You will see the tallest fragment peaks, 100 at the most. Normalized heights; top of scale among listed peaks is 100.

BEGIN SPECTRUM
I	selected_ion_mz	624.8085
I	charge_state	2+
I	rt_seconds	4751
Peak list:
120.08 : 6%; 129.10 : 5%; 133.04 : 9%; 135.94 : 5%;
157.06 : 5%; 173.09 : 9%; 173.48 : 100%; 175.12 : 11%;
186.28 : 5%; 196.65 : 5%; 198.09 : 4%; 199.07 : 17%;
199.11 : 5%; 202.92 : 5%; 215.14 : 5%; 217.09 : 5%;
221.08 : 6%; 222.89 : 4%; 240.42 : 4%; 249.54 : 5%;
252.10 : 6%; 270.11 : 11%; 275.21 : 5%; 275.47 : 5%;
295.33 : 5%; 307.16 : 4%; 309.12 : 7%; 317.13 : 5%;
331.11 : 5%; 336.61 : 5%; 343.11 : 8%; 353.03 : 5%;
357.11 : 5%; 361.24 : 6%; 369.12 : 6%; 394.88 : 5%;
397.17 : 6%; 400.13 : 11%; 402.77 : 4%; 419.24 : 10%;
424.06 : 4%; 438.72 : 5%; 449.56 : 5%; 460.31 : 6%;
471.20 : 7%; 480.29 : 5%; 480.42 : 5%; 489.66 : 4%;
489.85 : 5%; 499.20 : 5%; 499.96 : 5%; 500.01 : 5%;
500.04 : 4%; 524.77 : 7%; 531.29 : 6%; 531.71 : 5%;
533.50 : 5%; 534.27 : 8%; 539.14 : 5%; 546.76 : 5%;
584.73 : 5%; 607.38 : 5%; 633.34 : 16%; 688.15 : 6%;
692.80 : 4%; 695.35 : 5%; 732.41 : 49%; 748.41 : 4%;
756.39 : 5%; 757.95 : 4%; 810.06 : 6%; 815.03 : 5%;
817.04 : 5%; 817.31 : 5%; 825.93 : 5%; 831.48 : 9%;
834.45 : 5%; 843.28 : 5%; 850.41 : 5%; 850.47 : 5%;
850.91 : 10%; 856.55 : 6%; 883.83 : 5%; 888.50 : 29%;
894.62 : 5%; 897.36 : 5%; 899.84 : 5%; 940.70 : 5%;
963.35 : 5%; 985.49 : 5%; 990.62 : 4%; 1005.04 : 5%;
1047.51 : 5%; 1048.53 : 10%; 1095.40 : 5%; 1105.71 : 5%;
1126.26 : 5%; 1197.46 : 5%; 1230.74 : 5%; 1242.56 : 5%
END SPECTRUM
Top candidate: EAC[Carbamidomethyl]GVVVDMIR
Confidence: 99%
Elemental formula: C51H89N15O17S2
Calculated monoisotopic mass: 1247.6002 Da
Precursor error: +1.8 ppm
Intensity explained: 26%
Backbone bonds with an ion: 8 of 10
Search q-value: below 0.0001
From protein: RuvB-like helicase (CHLRE_09g414050v5, A8J4W8)
Location: 47-57
Protein's organism: Chlamydomonas reinhardtii
Peak identities: 732.41 [y6]; 888.50 [y8]; 633.34 [y5]; 400.13 [b4-H2O]; 175.12 [y1]; 419.24 [y3]; 1048.53 [y9]; 133.04 [immonium C(cam)]; 173.09 [a2]; 831.48 [y7]; 343.11 [b3-H2O]; 534.27 [y4]; 524.77 [y9++]; 317.13 [internal C[Carbamidomethyl]GV]; 499.20 [b5-H2O]

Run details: Taxon: Chlamydomonas reinhardtii. Sample conditions: material: soluble secretome of mating gametes; extract: SDS-PAGE gel slice, tryptic digest. The proteins were cleaved with trypsin. Acquisition: HCD on Orbitrap Fusion.